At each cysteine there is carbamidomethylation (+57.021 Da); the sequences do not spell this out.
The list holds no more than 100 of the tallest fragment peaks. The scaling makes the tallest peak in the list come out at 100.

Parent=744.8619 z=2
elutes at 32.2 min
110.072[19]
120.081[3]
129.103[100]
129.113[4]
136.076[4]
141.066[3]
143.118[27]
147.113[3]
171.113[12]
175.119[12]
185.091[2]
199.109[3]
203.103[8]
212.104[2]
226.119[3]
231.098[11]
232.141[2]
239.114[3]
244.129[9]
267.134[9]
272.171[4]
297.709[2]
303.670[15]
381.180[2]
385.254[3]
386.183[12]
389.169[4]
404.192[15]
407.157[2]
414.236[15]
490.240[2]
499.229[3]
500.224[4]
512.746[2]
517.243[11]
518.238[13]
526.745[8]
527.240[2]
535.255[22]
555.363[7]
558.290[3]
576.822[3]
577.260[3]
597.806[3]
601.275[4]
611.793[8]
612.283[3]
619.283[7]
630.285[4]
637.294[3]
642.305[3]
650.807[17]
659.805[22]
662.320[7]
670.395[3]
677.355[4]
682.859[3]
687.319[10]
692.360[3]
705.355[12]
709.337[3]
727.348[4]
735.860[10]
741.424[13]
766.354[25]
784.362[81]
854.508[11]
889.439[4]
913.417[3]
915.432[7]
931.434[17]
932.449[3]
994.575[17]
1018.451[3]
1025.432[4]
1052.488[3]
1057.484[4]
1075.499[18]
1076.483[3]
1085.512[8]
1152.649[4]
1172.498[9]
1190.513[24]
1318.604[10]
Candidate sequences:
1. AVKDGSFPGPEHTF - 0.99
Modifications: none | Chemical formula: C68H97N17O21 | Theoretical neutral mass: 1487.7045 Da | Precursor error: +3.2 ppm | Explained intensity: 56% | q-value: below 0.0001 | Protein match: 3-methyl-2-oxobutanoate hydroxymethyltransferase (panB, A0AB74D7B4) | Residues: 258-271 | Order not fixed by the main ion series: P10-E11
Explained peaks:
  110.072 imm. H
  120.081 imm. F
  143.118 a2
  171.113 b2
  239.114 int. HT
  244.129 int. KD
  267.134 y2
  386.183 y3-18
  404.192 y3
  407.157 int. DGSF
  414.236 b4
  518.238 int. PGPEH
  558.290 b6
  611.793 b12^2
  612.283 y5-18
  619.283 int. PGPEHT
  630.285 y5
  650.807 y12-18^2
  659.805 y12^2
  662.320 b13^2
  687.319 y6
  705.355 b7
  709.337 y13^2
  735.860 p-18^2
  766.354 y7-18
  784.362 y7
  913.417 y8-18
  931.434 y8
  1018.451 y9
  1057.484 y10-18
  1075.499 y10
  1085.512 b11
  1172.498 y11-18
  1190.513 y11
  1318.604 y12

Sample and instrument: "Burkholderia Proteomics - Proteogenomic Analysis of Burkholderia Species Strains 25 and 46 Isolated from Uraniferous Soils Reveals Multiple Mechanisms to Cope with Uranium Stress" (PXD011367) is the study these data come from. Derived from Burkholderia sp. H5.7(2011). Cell pellets lysed in SDS buffer with freeze-thaw and bead beating; SDS-PAGE lanes cut into four sections, in-gel trypsin digestion; nanoLC C18 60 min gradient, Q Exactive HF data-dependent MS/MS; three technical replicates. Peptides were generated by digestion with trypsin.